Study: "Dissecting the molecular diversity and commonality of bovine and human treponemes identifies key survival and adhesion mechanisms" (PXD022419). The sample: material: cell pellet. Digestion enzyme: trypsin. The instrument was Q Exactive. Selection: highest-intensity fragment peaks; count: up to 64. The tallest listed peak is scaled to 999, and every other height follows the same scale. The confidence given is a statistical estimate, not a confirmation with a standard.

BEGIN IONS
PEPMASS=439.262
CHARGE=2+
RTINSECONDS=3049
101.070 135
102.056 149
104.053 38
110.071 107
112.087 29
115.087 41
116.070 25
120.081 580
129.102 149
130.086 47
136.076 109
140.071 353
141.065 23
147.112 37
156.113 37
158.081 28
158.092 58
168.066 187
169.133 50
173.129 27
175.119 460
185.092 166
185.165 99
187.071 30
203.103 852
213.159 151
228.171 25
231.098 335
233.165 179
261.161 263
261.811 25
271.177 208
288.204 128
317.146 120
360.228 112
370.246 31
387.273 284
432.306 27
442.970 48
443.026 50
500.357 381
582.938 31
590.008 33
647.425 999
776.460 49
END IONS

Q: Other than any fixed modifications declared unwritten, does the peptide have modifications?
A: None to report.

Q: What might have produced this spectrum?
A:
1. TEFLVLR: 99%

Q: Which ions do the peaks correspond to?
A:
m/z 102.056: Imm-E
m/z 112.087: Imm-R-NH3
m/z 120.081: Imm-F
m/z 158.092: y1-NH3
m/z 175.119: y1
m/z 185.165: internal LV-CO
m/z 203.103: a2
m/z 213.159: internal LV
m/z 231.098: b2
m/z 233.165: internal FL-CO
m/z 261.161: internal FL
m/z 271.177: y2-NH3
m/z 288.204: y2
m/z 360.228: internal FLV
m/z 370.246: y3-NH3
m/z 387.273: y3
m/z 500.357: y4
m/z 647.425: y5

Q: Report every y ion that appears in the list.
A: y1, y2, y3, y4 and y5.